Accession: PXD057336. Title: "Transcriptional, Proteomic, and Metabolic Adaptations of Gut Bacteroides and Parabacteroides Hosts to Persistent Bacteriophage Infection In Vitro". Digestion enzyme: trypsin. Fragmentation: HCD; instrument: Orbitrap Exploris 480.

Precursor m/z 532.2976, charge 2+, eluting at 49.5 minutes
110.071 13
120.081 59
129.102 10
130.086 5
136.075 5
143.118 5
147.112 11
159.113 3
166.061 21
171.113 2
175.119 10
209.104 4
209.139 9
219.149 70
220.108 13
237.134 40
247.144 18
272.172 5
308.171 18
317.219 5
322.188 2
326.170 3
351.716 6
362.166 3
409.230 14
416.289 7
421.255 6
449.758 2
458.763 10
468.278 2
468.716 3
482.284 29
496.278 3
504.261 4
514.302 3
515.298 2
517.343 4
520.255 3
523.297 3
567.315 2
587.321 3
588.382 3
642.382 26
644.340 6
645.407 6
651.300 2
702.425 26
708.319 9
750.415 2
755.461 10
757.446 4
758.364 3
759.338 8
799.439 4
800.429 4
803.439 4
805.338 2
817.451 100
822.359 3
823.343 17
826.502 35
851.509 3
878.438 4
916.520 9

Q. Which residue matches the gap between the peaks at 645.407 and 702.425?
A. The residue matching the gap of 57.018 is glycine (G), residue mass 57.021.

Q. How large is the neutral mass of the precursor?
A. M = (m/z − 1.00728) × 2 = 1062.581 Da.

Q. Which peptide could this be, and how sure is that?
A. FVDGGATLKR, probability 99%

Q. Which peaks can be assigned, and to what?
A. 817.451 [y8], 219.149 [a2], 120.081 [Imm-F], 702.425 [y7], 247.144 [b2], 409.230 [y8 2+], 175.119 [y1], 458.763 [y9 2+], 916.520 [y9], 645.407 [y6], 351.716 [y7 2+], 517.343 [y4], 800.429 [y8-NH3], 799.439 [y8-H2O], 588.382 [y5], 523.297 [p-H2O 2+], 449.758 [y9-H2O 2+]